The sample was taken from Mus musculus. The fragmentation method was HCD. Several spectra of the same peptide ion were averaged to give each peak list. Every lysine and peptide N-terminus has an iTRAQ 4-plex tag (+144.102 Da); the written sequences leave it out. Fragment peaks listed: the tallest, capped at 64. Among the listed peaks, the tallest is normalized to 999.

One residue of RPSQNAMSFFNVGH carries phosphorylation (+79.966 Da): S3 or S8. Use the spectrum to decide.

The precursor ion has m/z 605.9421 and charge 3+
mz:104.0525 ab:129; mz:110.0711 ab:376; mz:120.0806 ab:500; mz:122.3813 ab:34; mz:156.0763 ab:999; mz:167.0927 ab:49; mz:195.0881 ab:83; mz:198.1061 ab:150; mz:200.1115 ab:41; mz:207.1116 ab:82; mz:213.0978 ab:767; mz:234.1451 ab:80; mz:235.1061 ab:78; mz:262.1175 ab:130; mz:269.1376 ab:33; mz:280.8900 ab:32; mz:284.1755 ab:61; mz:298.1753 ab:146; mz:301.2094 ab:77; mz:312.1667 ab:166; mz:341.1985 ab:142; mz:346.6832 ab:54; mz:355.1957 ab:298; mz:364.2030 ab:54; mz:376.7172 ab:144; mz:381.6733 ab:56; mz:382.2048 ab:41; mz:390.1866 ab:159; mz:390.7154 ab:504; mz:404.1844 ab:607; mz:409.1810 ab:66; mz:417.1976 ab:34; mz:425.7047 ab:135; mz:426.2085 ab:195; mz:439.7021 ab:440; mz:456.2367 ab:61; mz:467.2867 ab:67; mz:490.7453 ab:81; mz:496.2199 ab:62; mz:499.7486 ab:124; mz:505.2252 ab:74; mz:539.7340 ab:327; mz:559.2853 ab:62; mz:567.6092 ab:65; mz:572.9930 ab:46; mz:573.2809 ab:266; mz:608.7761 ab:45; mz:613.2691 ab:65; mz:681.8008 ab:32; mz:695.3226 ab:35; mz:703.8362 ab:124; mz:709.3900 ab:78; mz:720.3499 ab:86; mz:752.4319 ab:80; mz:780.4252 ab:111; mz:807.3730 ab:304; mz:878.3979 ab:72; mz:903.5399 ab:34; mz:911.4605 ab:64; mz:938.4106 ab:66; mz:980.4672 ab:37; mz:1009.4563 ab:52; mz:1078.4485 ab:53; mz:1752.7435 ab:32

Result: site S3, RPS(ph)QNAMSFFNVGH. Judged by b_5^2+ at 404.1844, b_6^2+ at 439.7021 and b_7^2+ at 505.2252, the fit is to S3 and not to S8.

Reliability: 99%
Ion assignments: {"156.0763": "y_1", "213.0978": "y_2", "312.1667": "y_3", "426.2085": "y_4", "573.2809": "y_5", "720.3499": "y_6", "938.4106": "y_8", "301.2094": "b_1", "404.1844": "b_5^2+", "878.3979": "b_6", "439.7021": "b_6^2+", "505.2252": "b_7^2+", "195.0881": "y_2-H2O", "409.1810": "y_4-NH3", "467.2867": "b_3-H3PO4", "234.1451": "b_3-H3PO4^2+", "298.1753": "b_4-H3PO4^2+", "709.3900": "b_5-H3PO4", "355.1957": "b_5-H3PO4^2+", "780.4252": "b_6-H3PO4", "390.7154": "b_6-H3PO4^2+", "911.4605": "b_7-H3PO4", "456.2367": "b_7-H3PO4^2+", "496.2199": "b_7-H2O^2+", "1078.4485": "b_8-H2O", "499.7486": "b_8-H3PO4^2+", "539.7340": "b_8-H2O^2+", "613.2691": "b_9-H2O^2+", "703.8362": "b_11-H3PO4^2+", "207.1116": "int(SF-CO)", "235.1061": "int(SF)", "262.1175": "int(FN)", "104.0525": "imm(M)", "110.0711": "imm(H)", "120.0806": "imm(F)"}